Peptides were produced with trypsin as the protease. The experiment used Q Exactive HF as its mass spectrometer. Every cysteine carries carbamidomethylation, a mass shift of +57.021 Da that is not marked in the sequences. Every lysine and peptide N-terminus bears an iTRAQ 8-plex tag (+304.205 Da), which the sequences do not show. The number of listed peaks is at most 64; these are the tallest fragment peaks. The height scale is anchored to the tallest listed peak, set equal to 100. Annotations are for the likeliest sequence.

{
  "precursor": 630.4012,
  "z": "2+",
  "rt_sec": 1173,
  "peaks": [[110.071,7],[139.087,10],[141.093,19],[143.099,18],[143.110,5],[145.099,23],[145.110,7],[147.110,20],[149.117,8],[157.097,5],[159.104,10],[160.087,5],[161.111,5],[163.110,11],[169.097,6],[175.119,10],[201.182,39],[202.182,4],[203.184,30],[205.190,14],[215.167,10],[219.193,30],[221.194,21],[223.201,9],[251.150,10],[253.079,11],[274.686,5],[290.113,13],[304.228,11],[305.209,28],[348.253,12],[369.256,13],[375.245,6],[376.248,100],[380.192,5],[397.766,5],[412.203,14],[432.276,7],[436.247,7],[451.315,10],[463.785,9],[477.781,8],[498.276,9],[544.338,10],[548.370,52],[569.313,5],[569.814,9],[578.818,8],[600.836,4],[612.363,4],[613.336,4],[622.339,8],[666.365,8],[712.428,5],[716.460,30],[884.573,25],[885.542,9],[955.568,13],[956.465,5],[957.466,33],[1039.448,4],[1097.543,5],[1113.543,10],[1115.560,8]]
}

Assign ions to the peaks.
451.315,y_1 +K
548.370,y_2 +P
716.460,y_4 +PA
376.248,b_1 +A
544.338,b_3 +PA
712.428,b_5 +PA
348.253,a_1
305.209,whole tag

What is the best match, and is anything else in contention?
1. APAPAPK: probable